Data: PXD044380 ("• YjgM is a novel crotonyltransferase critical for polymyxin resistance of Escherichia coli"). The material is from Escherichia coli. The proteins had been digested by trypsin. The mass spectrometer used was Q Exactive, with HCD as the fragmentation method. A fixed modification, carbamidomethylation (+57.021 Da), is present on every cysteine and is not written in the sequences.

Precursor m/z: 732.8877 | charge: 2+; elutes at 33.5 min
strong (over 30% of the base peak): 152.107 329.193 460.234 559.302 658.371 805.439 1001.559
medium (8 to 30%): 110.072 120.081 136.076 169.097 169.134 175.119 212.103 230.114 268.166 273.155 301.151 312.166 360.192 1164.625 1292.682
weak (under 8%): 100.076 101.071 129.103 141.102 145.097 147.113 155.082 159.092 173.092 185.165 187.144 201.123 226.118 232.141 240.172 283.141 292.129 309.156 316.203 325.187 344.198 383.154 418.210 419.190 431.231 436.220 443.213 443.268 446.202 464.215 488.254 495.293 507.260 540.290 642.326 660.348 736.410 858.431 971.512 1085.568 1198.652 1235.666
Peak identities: {"175.12": "y1", "232.14": "y2", "329.19": "y3", "460.23": "y4", "559.30": "y5", "658.37": "y6", "805.44": "y7", "1001.56": "y8", "1164.63": "y9", "1235.67": "y10", "1292.68": "y11", "173.09": "b2", "230.11": "b3", "301.15": "b4", "464.22": "b5", "312.17": "y3-NH3", "155.08": "b2-H2O", "212.10": "b3-H2O", "283.14": "b4-H2O", "446.20": "b5-H2O", "642.33": "b6-H2O", "145.10": "a2", "273.16": "a4", "436.22": "a5", "292.13": "int(GAY)", "316.20": "int(K(+68.03)F-CO)", "344.20": "int(K(+68.03)F)", "360.19": "int(YK(+68.03))", "431.23": "int(AYK(+68.03))", "443.27": "int(K(+68.03)FV)", "488.25": "int(GAYK(+68.03))", "507.26": "int(YK(+68.03)F)", "120.08": "imm(F)", "136.08": "imm(Y)"}
Best candidate: ATGAYK(+68.03)FVVMPGR, probability 99%
Share of listed intensity explained: 70% | Bond coverage: 11 of 12 | From protein: Glucans biosynthesis protein G (mdoG, P67556) | Position in protein: 214-226 | Protein's organism: Escherichia coli | Residues whose order the peaks leave open: A1-T2